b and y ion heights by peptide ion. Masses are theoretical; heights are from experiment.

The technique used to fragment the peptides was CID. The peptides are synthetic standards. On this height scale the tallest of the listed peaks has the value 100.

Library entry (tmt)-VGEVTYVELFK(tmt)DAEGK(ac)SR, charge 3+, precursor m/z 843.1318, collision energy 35
329.2386 4 b1+
386.2601 2 b2+
489.2780 22 y4+
515.3027 16 b3+
581.3249 2 y8++
614.3711 8 b4+
618.3206 2 y5+
654.8591 11 y9++
689.3577 52 y6+
711.4011 23 y10++
715.4188 9 b5+
775.9224 3 y11++
804.3846 12 y7+
825.4567 9 y12++
862.5054 9 b11++
878.4821 10 b6+
906.9883 6 y13++
920.0189 100 b12++
955.5374 7 b13++
957.5121 7 y14++
977.5505 6 b7+
1007.0463 16 y15++
1020.0587 47 b14++
1048.5695 8 b15++
1071.5676 2 y16++
1100.0784 37 y17++
1106.5931 15 b8+
1133.6222 12 b16++
1161.6426 10 y8+
1177.1382 16 b17++
1219.6771 6 b9+
1308.7109 4 y9+
1366.7456 3 b10+
1550.8376 2 y11+

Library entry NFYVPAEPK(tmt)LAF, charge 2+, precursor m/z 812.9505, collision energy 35
262.1186 4 b2+
425.1819 47 b3+
524.2504 26 b4+
551.3289 9 y8++
600.8631 4 y9++
621.3031 2 b5+
638.3504 1 b9++
682.3948 4 y10++
692.3402 1 b6+
694.8924 2 b10++
707.4653 1 y4+
730.4109 43 b11++
821.3828 1 b7+
933.5607 3 y6+
1004.5978 2 y7+
1101.6505 100 y8+
1200.7190 7 y9+
1363.7823 1 y10+

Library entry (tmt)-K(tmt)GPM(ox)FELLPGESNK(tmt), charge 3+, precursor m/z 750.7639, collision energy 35
376.2757 4 y1+
430.7374 23 y6++
444.7725 1 b4++
487.2794 4 y7++
490.3187 3 y2+
577.3507 10 y3+
582.8280 19 b6++
587.4281 1 b1+
608.3428 4 y9++
639.3701 56 b7++
681.8770 8 y10++
695.9120 100 b8++
706.3933 4 y4+
763.4147 8 y5+
772.9492 1 b10++
837.4705 6 b11++
860.4675 89 y6+
973.5516 6 y7+
1086.6356 3 y8+
1277.7328 1 b7+
1390.8169 6 b8+